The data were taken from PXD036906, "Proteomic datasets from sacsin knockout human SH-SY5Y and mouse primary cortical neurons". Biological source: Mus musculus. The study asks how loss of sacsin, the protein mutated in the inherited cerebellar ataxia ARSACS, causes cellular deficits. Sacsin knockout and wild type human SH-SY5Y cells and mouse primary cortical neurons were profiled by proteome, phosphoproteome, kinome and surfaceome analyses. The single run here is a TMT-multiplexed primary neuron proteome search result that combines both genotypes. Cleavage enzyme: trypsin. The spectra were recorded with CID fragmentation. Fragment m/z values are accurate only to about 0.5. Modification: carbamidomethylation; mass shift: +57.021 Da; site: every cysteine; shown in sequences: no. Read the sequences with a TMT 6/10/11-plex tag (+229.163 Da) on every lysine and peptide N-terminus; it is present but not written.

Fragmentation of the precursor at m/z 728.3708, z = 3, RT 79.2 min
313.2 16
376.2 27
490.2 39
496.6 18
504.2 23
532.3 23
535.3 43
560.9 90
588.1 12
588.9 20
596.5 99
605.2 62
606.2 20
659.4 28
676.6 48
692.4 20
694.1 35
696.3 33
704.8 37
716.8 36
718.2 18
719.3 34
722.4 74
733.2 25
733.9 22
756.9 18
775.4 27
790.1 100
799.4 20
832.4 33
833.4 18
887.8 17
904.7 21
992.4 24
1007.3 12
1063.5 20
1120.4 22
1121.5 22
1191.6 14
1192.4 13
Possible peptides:
  AYAPSGCAIACGGLDNK (99%)
Formula: C87[13C]8H153N23[15N]2O29S2
Precursor error: -0.5 ppm
Backbone bonds with an ion: 10 of 16
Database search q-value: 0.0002
Protein match: Guanine nucleotide-binding protein subunit beta-5 (Gnb5, P62881)
Position in protein: 154-170
Species: Mus musculus
Termini: one end was not made by the enzyme
Matched peaks:
  790.1 b14++
  596.5 b10++
  560.9 b9++
  722.4 p-H2O+++
  605.2 y3
  676.6 b11++
  535.3 b3
  490.2 y2
  704.8 b12++ or y11++
  719.3 b5
  832.4 y6
  775.4 y5
  376.2 y1
  733.2 b13++ or y12++
  992.4 y7
  532.3 y8++
  504.2 b8++
  1120.4 b9
  904.7 b16++
  1063.5 y8
  606.2 y3 13C
  588.9 y9++
  496.6 y7++
  833.4 y6 13C
  1191.6 b10
  1192.4 b10 13C
  1007.3 b8